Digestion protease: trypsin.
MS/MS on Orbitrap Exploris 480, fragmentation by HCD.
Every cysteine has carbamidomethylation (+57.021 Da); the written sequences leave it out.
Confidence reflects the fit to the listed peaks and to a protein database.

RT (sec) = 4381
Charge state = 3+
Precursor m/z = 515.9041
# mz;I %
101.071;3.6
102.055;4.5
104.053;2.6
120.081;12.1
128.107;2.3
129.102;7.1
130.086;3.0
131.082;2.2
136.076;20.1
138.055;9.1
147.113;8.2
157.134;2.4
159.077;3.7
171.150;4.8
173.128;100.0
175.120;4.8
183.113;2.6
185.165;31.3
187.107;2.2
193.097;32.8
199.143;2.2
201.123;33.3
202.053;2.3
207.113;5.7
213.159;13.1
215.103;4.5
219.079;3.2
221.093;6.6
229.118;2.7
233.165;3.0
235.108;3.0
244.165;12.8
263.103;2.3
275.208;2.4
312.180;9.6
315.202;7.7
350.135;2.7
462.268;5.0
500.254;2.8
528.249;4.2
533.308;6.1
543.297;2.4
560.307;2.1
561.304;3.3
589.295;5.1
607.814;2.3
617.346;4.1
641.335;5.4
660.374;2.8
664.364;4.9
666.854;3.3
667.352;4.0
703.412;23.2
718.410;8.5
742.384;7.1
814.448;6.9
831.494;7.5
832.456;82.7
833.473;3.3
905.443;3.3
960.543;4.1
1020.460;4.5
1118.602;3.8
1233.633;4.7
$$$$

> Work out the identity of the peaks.
193.097 = a2, 136.076 = Y immonium, 120.081 = F immonium, 312.180 = y2, 742.384 = y6, 221.093 = b2, 641.335 = y5, 175.120 = y1, 1020.460 = y8, 528.249 = y4, 905.443 = y7

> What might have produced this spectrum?
GYASFDYTLTDHR (very strong)
Likely also present: TVEGLAFAPK (2+), giving 147.113 = y1, 201.123 = b2, 244.165 = y2, 315.202 = y3, 462.268 = y4, 533.308 = y5, 703.412 = y7, 832.456 = y8